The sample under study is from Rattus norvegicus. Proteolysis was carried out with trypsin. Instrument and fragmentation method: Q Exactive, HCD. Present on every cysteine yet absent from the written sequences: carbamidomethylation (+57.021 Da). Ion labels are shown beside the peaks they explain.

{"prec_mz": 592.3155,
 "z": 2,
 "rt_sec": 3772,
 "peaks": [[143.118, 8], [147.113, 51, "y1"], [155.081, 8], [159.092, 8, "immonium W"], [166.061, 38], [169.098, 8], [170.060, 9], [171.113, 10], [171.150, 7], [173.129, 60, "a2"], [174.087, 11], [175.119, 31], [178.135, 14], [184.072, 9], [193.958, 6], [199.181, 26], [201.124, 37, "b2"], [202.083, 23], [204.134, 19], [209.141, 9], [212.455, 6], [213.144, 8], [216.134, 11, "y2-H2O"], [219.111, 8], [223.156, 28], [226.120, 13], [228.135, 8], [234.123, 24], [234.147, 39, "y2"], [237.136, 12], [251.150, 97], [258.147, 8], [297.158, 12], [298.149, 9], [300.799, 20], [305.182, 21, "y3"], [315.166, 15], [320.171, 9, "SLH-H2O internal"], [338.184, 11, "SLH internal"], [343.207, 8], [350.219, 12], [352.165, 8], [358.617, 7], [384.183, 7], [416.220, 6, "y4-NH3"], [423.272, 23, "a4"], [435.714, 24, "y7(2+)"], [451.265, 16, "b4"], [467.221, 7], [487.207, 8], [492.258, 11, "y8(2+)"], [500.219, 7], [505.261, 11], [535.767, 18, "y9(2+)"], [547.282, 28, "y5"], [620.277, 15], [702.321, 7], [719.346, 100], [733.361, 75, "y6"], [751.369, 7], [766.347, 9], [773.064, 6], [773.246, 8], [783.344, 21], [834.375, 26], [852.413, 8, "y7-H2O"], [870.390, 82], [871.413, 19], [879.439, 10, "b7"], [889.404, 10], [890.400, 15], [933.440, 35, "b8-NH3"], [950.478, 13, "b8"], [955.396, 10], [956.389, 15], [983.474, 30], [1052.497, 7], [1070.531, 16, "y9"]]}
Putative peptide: ISLHWNQASK (99%)
Calculated monoisotopic mass: 1182.6146 Da
Precursor error: +1.6 ppm
Intensity explained: 36%
Bond coverage: 8 of 9
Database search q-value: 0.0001
Source protein: Zinc-alpha-2-glycoprotein (Azgp1, Q63678)
Position in protein: 230-239
Species: Rattus norvegicus
Neutral mass: 1182.616 Da